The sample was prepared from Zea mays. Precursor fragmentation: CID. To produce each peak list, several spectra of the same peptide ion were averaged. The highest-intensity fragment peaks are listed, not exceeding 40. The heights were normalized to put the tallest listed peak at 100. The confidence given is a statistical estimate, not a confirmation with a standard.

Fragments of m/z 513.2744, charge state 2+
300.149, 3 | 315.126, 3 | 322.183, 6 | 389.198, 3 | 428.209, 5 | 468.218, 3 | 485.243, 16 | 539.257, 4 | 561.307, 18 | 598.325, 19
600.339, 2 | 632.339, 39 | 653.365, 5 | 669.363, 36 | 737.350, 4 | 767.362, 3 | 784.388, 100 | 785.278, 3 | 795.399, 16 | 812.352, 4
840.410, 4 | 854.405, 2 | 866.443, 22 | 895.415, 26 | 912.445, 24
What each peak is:
- 300.149: internal-DAL
- 315.126: internal-QDA
- 322.183: y(2)
- 428.209: b(4)
- 468.218: y(3)-NH3
- 485.243: y(3)
- 598.325: y(4)
- 669.363: y(5)
- 767.362: y(6)-NH3
- 784.388: y(6)
- 895.415: y(7)-NH3
- 912.445: y(7)
Call: LQDALYFR
Conf.: 99%
Close rivals: none close
Modifications: none
Chemical formula: C48H72N12O13
Monoisotopic mass: 1024.5342 Da
Matched intensity: 66%
Bond coverage: 6 of 7
Order not fixed by the main ion series: F7-R8